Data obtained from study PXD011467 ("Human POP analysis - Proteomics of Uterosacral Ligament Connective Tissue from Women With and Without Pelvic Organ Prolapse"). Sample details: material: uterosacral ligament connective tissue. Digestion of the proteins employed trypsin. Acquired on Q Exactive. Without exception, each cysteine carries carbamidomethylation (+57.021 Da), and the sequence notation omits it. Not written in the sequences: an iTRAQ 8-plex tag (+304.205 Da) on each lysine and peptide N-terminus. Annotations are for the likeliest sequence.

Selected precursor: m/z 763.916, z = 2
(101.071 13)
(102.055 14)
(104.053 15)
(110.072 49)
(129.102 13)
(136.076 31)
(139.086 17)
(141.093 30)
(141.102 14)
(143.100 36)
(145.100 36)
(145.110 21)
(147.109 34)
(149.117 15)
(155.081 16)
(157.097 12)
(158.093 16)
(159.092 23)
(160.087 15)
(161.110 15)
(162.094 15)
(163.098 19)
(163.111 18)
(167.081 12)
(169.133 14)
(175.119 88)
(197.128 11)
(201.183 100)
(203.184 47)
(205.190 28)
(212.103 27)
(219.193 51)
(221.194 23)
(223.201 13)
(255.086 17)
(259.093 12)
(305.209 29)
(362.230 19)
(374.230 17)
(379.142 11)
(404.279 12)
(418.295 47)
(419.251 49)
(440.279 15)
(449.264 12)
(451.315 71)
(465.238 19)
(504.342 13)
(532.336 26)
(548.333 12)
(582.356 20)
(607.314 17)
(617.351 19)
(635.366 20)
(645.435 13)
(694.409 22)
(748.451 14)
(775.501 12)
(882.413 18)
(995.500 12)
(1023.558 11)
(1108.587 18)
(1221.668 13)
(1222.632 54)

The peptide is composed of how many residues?
Number of residues: 10.

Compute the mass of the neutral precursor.
By the relation M = (m/z − 1.00728) × 2, M is 1525.817 Da.

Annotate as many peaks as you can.
y1 +R (175.119); y7 (882.413); y8 +I (995.500); y9 +L (1108.587); b1 +N (419.251); b2 +L (532.336); b3 +I (645.435); b6 +CAF (1023.558); y1-NH3 (158.093); a2 (504.342)

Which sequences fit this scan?
NLICAFLTDR (98%)

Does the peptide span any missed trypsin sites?
No, none.

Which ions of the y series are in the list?
y1, y7, y8 and y9.

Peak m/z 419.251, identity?
The peak at m/z 419.251 is the ion b1, which here means the first residue (N), charge 1+.

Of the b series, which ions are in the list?
b1, b2, b3 and b6.